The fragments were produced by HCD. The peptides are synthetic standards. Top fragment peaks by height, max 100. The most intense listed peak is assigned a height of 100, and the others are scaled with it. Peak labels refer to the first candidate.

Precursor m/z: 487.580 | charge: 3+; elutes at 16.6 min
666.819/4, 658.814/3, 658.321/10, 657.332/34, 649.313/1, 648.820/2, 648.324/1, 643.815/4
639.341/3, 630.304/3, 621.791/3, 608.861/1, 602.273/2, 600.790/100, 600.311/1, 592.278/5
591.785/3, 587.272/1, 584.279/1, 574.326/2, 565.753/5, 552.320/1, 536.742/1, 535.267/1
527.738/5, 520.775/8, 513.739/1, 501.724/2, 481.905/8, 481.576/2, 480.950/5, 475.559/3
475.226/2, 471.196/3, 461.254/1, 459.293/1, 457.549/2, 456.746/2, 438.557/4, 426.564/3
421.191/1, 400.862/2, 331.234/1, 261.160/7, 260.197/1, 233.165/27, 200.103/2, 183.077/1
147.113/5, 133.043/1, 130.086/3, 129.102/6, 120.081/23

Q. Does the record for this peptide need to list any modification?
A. Yes, it is modified: carbamidomethylation on C3 and carbamidomethylation on C6.

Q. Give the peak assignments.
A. 147.113 is y1+; 260.197 is y2+; 331.234 is y3+; 459.293 is y4+; 456.746 is y7++; 520.775 is y8++; 600.790 is y9++; 400.862 is y9+++; 657.332 is y10++; 438.557 is y10+++; 261.160 is b2+; 421.191 is b3+; 501.724 is b7++; 565.753 is b8++; 129.102 is y1-H2O+; 130.086 is y1-NH3+; 233.165 is a2+; 481.576 is parent-H2O+++; 481.905 is parent-NH3+++; 200.103 is internal QA; 120.081 is imm. F; 133.043 is imm. C(cam)

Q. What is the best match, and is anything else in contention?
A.
1. FLC(cam)QRC(cam)HQALK - secure, 99%